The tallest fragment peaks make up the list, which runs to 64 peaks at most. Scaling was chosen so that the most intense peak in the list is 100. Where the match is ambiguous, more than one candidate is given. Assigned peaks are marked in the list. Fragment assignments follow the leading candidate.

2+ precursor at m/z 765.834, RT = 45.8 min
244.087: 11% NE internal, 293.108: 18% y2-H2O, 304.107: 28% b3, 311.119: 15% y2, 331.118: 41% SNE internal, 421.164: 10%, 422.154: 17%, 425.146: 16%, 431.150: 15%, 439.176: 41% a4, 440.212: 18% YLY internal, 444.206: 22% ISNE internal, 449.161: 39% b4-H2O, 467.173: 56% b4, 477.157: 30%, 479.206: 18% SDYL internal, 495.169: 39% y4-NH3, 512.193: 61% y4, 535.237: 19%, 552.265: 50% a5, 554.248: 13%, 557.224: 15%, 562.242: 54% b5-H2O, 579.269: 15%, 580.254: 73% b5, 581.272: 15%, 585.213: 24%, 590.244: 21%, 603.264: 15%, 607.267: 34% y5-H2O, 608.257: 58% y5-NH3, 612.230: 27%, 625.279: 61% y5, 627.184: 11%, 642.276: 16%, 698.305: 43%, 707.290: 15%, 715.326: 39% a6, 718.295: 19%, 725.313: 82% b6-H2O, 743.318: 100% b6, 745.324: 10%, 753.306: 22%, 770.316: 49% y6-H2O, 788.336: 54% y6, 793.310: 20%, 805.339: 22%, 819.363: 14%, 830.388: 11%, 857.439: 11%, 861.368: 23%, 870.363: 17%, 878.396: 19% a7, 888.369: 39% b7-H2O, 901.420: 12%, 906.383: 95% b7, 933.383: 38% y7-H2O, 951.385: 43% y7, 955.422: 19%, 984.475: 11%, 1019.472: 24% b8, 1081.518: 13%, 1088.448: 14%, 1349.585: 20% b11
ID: TSDYLYYISNEY
Est. probability: 99%
Mods: none
Calculated monoisotopic mass: 1529.6562 Da
Protein: Dipeptidyl peptidase 4 (DPP4, P27487)
Taxon: Homo sapiens

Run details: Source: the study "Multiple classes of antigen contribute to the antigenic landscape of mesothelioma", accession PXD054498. Material from Homo sapiens was analysed. Experimental condition: material: pleural effusion cells; clinical group: epithelioid malignant pleural mesothelioma; extract: HLA class I peptides (W6/32 immunoprecipitation). Undigested sample; no protease applied. Acquired on Bruker Daltonics timsTOF series.